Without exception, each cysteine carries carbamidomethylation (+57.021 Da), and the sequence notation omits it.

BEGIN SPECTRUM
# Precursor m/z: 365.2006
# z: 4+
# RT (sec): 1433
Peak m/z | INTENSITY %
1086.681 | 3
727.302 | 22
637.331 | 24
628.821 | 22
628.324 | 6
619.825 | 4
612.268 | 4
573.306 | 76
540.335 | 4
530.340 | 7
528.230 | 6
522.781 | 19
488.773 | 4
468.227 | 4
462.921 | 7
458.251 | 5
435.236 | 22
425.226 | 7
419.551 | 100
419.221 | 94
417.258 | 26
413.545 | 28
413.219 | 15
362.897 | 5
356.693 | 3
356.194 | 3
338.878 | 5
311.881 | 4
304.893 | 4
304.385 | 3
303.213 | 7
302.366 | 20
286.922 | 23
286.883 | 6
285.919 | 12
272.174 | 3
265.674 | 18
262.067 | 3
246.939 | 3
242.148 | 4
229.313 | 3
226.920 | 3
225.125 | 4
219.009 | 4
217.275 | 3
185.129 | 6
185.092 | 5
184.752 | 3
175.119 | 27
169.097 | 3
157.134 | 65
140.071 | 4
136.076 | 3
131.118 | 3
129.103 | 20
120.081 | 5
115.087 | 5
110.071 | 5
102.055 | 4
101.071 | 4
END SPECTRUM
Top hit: ALQTERNDLNKR (99%)
Modified residues: none | Calculated monoisotopic mass: 1456.7746 Da | Mass error: -0.9 ppm
Fragment annotation:
Imm-Q 101.071
Imm-E 102.055
a2 157.134
y1 175.119
b2 185.129
y4++ 265.674
y2 303.213
y3 417.258
y10+++ 425.226
y11+++ 462.921
y8++ 522.781
y4 530.340
y9++ 573.306
y10-H2O++ 628.324
y10-NH3++ 628.821
y10++ 637.331

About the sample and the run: Origin (species): Homo sapiens. Digestion was done with trypsin. Fragmentation method: HCD.